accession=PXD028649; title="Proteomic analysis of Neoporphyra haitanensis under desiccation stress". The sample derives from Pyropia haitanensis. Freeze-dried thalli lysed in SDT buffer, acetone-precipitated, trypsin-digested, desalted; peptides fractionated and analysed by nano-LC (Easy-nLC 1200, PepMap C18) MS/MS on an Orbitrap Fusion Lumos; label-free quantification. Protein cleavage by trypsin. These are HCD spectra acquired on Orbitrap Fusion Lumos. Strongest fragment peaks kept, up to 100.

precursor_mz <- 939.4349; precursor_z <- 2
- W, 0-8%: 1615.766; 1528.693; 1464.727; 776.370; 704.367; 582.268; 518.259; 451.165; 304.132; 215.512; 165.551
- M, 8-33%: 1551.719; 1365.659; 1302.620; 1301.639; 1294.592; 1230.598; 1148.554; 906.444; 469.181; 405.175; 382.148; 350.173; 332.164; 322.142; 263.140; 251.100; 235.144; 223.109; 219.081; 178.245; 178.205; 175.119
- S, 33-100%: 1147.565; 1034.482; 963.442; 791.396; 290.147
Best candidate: YVSYAM[Oxidation]IAGDSSVLDDR, probability 99%
PTMs: oxidation on M6
Chemical formula: C80H124N20O30S
Error: +2.1 ppm
Share of listed intensity explained: 77%
Cleavages seen: 12 of 16
Residues whose order the peaks leave open: Y1-V2, Y4-A5, G9-D10, S12-V13
Ions assigned: 175.12: y(1), 219.08: int. AM[Oxidation], 235.14: a(2), 263.14: b(2), 290.15: y(2), 304.13: int. SYA-18, 322.14: int. SYA, 332.16: b(3)-18, 350.17: b(3), 405.18: y(3), 469.18: int. SYAM[Oxidation], 518.26: y(4), 704.37: y(6), 791.40: y(7), 963.44: y(9), 1034.48: y(10), 1147.57: y(11), 1230.60: y(12)-64, 1294.59: y(12), 1301.64: y(13)-64, 1528.69: y(14)